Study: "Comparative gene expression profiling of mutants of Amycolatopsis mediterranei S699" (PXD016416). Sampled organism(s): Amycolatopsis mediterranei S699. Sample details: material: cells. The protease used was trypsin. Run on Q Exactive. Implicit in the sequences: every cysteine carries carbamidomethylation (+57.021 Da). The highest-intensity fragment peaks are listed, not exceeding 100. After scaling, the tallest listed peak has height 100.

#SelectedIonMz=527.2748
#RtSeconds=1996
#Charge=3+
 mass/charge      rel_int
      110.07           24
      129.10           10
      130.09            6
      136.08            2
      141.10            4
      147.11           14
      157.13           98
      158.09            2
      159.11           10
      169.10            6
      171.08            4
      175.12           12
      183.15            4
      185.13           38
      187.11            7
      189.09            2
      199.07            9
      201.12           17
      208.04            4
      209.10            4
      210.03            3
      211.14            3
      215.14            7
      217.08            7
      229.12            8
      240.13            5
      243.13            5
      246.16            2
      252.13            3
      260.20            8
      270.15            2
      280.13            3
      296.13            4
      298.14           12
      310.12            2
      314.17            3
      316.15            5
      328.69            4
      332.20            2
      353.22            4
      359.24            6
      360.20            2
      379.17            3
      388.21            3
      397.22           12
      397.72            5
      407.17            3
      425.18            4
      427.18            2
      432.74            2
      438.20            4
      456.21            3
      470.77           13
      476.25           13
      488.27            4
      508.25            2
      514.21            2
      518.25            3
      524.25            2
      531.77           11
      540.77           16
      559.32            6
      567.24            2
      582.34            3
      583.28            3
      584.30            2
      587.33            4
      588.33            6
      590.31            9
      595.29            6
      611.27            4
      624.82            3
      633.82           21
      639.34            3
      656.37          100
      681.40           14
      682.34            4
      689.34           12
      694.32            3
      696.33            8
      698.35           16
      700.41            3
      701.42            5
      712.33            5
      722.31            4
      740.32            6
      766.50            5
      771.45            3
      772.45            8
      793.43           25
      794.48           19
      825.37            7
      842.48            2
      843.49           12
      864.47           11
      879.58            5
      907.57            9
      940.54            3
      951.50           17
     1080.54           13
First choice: ALESVESAHPAELAR (99%)
Formula: C67H110N20O24
Matched intensity: 68%
Bonds covered: 12 of 14
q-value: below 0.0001
Species: Amycolatopsis mediterranei
Precursor neutral mass: 1578.803 Da
Stretches of unproven order: A1-L2, A11-E12
Peak identities:
imm. H	110.07
internal PA-CO	141.10
a2	157.13
y1-NH3	158.09
internal SV-CO	159.11
internal PA	169.10
y1	175.12
b2	185.13
internal SV	187.11
internal ES-CO	189.09
internal ES-H2O	199.07
internal VE-CO	201.12
internal AH	209.10
internal LE-CO	215.14
internal ES	217.08
internal VE	229.12
internal LE	243.13
y2	246.16
internal PAE-H2O	280.13
internal SAH	296.13
internal PAE	298.14
b3	314.17
internal ESV	316.15
y6^2	328.69
y3	359.24
y7-H2O^2	388.21
y7^2	397.22
internal ESAH	425.18
y8^2	432.74
y9^2	476.25
y10-H2O^2	531.77
y10^2	540.77
y5	559.32
y11^2	590.31
y12-H2O^2	624.82
y12^2	633.82
y6-NH3	639.34
y6	656.37
y13-H2O^2	689.34
y13^2	698.35
y7	793.43
y8	864.47
y9	951.50
y10	1080.54
Probable co-eluting peptide: LPAALVQGQR, 2+, precursor 526.81. Ions: b2 211.14, b4 353.22, y3 360.20, y5 587.33, y6 700.41, y7 771.45, y8 842.48